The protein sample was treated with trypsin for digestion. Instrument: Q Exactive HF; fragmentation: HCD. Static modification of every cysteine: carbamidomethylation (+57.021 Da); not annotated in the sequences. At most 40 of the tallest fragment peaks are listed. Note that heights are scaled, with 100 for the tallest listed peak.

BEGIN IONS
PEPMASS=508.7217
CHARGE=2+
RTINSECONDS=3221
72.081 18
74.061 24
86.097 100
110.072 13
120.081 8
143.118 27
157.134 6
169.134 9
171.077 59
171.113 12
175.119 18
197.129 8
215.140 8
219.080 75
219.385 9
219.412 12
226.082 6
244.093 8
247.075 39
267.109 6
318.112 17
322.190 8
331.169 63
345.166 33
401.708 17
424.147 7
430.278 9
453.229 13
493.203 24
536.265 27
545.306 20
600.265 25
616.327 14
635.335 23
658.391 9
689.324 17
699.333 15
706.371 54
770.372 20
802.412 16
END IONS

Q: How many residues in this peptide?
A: Residues: 8.

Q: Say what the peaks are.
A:
y1+ +R	175.119
y2+ +F	322.190
y3+ +M	453.229
y4+ +M[Oxidation]	600.265
y5+ +V	699.333
y6+ +A	770.372
b2+ +DM	247.075
b3+ +A	318.112
y4-CH4SO+	536.265
y5-CH4SO+	635.335
y6-CH4SO+	706.371
a2+	219.080
Imm-V	72.081
Imm-F	120.081

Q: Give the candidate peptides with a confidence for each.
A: DMAVM[Oxidation]MFR (probable, 95%)

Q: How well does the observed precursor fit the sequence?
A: m/z calculated: 508.7217. Resulting error: -0.1 ppm.

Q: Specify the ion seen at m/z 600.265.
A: m/z 600.265: y4+, the last 4 residues (MMFR), charge 1+.

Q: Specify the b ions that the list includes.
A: b2 and b3.

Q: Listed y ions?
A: y1, y2, y3, y4, y5 and y6.